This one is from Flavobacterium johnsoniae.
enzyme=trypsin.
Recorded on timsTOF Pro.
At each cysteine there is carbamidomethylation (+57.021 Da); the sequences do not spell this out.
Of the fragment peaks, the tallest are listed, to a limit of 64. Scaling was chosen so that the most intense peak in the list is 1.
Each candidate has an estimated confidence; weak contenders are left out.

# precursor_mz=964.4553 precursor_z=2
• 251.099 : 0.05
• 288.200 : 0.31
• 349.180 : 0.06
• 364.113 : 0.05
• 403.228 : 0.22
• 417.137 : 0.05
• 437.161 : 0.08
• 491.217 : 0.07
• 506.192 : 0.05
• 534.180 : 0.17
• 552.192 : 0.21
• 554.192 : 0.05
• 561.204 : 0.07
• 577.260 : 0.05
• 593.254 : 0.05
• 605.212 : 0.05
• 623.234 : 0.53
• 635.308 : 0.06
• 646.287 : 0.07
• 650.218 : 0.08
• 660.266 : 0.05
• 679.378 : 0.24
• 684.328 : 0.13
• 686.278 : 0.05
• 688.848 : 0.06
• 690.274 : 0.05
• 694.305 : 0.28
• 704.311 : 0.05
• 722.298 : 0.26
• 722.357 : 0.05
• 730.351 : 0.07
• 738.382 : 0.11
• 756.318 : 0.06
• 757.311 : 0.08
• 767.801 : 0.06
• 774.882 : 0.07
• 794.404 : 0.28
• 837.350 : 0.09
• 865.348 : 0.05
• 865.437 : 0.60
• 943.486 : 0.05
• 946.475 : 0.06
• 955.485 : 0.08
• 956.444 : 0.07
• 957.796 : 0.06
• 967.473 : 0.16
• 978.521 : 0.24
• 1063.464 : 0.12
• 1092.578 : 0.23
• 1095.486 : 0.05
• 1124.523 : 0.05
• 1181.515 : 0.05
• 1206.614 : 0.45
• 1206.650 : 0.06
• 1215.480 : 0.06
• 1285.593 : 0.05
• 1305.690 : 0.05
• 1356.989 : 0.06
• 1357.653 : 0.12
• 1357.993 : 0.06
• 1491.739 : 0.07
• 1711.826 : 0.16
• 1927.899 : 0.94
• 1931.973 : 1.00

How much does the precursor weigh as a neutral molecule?
(m/z − 1.00728) × 2 = 1926.896 Da.

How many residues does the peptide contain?
It has 17 residues.

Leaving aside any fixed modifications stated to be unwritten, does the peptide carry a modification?
No, nothing to report.

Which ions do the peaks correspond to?
y2 +IR at 288.200; y3 +D at 403.228; y5 +YI at 679.378; y6 +D at 794.404; y7 +A at 865.437; y8 +I at 978.521; y9 +N at 1092.578; y10 +N at 1206.614; y11 +V at 1305.690; y13 +DA at 1491.739; y14++ +G at 774.882; y15 +Y at 1711.826; b4 at 437.161; b5 +D at 552.192; b6 +A at 623.234; b7 +V at 722.298; b10 +NNI at 1063.464; b5-H2O at 534.180; b6-H2O at 605.212; a7 at 694.305; precursor at 1927.899

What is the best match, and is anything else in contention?
TDYGDAVNNIADYIDIR - confident, 99%

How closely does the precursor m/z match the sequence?
From the calculated m/z, 964.4552, an error of +0.1 ppm follows.